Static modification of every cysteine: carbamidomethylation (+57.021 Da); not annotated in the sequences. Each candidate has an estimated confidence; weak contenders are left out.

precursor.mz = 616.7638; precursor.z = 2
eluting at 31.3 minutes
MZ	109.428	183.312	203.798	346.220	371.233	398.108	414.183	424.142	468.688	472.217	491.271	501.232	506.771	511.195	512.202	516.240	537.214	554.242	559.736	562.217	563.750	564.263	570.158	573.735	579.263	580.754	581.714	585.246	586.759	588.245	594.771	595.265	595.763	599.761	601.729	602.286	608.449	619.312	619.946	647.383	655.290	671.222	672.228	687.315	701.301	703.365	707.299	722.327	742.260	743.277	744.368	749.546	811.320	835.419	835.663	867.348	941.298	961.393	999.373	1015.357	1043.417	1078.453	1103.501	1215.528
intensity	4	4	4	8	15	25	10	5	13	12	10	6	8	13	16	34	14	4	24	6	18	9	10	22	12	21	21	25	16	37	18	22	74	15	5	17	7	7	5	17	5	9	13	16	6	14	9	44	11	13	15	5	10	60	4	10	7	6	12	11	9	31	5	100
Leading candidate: GPY(ph)ICALCAK [0.99]
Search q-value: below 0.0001
From protein: Myc-associated zinc finger protein (MAZ, P56270)
Location: 188-197
Precursor neutral mass: 1231.513 Da
What each peak is:
y4 491.271
y6 722.327
y7 835.419
y8 1078.453
y9²⁺ 588.245
b3 398.108
b4 511.195
b5 671.222
b6 742.260
b8 1015.357

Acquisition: Sample species: Homo sapiens. HEK293T cells expressing GFP-fused SRC kinase domain variants were compared with GFP-only control cells. Phosphopeptides were enriched and analysed by phosphoproteomics to study the effects of the variants. Sample conditions: strain: HEK293T; material: cell lysate; extract: TiO2 phosphopeptide enrichment. Digestion enzyme: trypsin.